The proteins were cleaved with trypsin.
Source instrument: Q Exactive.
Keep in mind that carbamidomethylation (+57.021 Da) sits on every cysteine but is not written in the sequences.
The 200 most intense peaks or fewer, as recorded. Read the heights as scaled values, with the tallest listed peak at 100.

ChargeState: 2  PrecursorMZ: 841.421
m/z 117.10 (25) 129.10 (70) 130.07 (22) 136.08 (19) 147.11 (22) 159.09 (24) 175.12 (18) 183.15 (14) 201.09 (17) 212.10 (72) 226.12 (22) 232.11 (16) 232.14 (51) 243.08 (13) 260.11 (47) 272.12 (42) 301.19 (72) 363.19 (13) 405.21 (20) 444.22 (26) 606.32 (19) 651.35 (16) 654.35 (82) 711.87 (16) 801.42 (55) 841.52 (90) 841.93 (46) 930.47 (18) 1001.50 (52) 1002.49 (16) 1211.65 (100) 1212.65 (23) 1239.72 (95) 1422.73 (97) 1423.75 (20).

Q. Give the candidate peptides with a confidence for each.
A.
1. VCPNPLAEFPLPDGR (prob. 99%)

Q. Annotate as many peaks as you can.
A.
y1+	175.12
internal AE	201.09
internal PN	212.10
a2+	232.11
y2+	232.14
b2+	260.11
y4+	444.22
y11++	606.32
y6+	654.35
y13++	711.87
y7+	801.42
y8+	930.47
y9+	1001.50
y11+	1211.65
y11+ isotope	1212.65
y13+	1422.73

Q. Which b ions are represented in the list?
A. b2.

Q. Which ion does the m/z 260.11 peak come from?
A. You are looking at b2+ at m/z 260.11, which corresponds to the first 2 residues (VC), charge 1+.